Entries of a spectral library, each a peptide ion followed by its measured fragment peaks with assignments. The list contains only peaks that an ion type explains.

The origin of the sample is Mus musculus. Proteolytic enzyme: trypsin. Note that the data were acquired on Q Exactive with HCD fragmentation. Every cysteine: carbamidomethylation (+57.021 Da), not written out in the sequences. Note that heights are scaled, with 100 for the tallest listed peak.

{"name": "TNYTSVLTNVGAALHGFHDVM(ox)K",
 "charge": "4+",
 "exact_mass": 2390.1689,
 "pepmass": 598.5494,
 "ions": [[1106.57, 5, "y10-64"], [1099.53, 5, "y9"], [986.44, 31, "y8"], [922.45, 14, "y8-64"], [863.44, 16, "y16(2+)"], [862.42, 5, "b8-18"], [854.93, 17, "y16-17(2+)"], [854.44, 9, "y16-18(2+)"], [849.39, 37, "y7"], [806.90, 21, "y15(2+)"], [798.38, 16, "y15-17(2+)"], [779.39, 5, "b7"], [774.90, 13, "y15-64(2+)"], [756.38, 22, "y14(2+)"], [747.87, 11, "y14-17(2+)"], [724.38, 14, "y14-64(2+)"], [699.35, 30, "y13(2+)"], [666.31, 16, "b6"], [649.82, 100, "y12(2+)"], [648.30, 35, "b6-18"], [645.30, 12, "y5"], [621.31, 19, "y11(2+)"], [617.82, 51, "y12-64(2+)"], [585.79, 12, "y10(2+)"], [550.27, 13, "y9(2+)"], [549.23, 6, "b5-18"], [508.24, 9, "y4"], [493.73, 27, "y8(2+)"], [463.19, 5, "b4-17"], [393.22, 21, "y3"], [379.16, 16, "b3"], [329.22, 5, "y3-64"], [294.15, 29, "y2"], [265.12, 6, "internal YT"], [237.12, 15, "internal YT-28"], [230.15, 11, "y2-64"], [216.10, 80, "b2"], [215.14, 5, "internal LT"], [214.12, 6, "internal NV"], [200.10, 19, "internal GAA"], [198.09, 10, "b2-18"], [187.14, 13, "internal LT-28"], [187.11, 5, "internal SV"], [186.12, 15, "internal NV-28"]]}
ID confidence: 99%

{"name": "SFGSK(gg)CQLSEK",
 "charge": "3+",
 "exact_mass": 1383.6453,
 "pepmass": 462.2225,
 "ions": [[764.36, 22, "y6"], [604.33, 7, "y5"], [587.30, 4, "y5-17"], [575.78, 13, "y9(2+)"], [566.77, 4, "y9-18(2+)"], [547.27, 10, "y8(2+)"], [503.75, 9, "y7(2+)"], [476.28, 15, "y4"], [387.20, 3, "internal GSK(gg)"], [363.19, 21, "y3"], [276.16, 5, "y2"], [258.14, 3, "y2-18"], [235.11, 11, "b2"], [207.11, 100, "a2"], [147.11, 20, "y1"], [133.04, 3, "imm(C(cam))"], [130.09, 10, "y1-17"], [129.10, 35, "y1-18"], [120.08, 41, "imm(F)"], [102.06, 4, "imm(E)"], [101.07, 2, "imm(Q)"]]}
ID confidence: 99%

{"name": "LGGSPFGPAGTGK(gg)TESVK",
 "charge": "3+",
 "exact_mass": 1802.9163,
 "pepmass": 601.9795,
 "ions": [[1245.64, 40, "y12"], [1188.62, 43, "y11"], [1020.52, 47, "y9"], [963.51, 13, "y8"], [862.46, 16, "y7"], [845.92, 14, "y17(2+)"], [779.90, 10, "y15-18(2+)"], [745.38, 100, "y14(2+)"], [736.87, 16, "y14-17(2+)"], [736.38, 15, "y14-18(2+)"], [623.32, 43, "y12(2+)"], [614.31, 11, "y12-18(2+)"], [594.81, 19, "y11(2+)"], [585.81, 10, "y11-18(2+)"], [563.31, 14, "y5"], [482.26, 11, "y8(2+)"], [333.21, 11, "y3"], [302.15, 18, "internal PFG"], [297.16, 13, "b4-18"], [245.13, 17, "internal PF"], [228.13, 17, "b3"], [226.12, 10, "internal GPA"], [217.13, 30, "internal PF-28"], [202.08, 16, "internal GGS"], [171.11, 57, "b2"], [155.08, 10, "internal GP"], [147.11, 15, "y1"], [130.09, 9, "y1-17"], [129.10, 48, "y1-18"]]}
ID confidence: 99%

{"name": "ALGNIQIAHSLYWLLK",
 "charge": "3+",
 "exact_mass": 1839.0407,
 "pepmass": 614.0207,
 "ions": [[1243.71, 16, "y10"], [1059.60, 14, "y8"], [922.54, 8, "y7"], [828.47, 42, "y14(2+)"], [677.88, 15, "y11-17(2+)"], [677.39, 13, "y11-18(2+)"], [373.28, 5, "y3"], [285.16, 16, "internal LGN"], [260.20, 17, "y2"], [242.15, 8, "b3"], [185.13, 27, "b2"], [172.07, 16, "internal GN"], [159.09, 23, "imm(W)"], [157.13, 100, "a2"], [147.11, 18, "y1"], [136.07, 6, "imm(Y)"], [130.09, 8, "y1-17"], [129.10, 13, "y1-18"]]}
ID confidence: 99%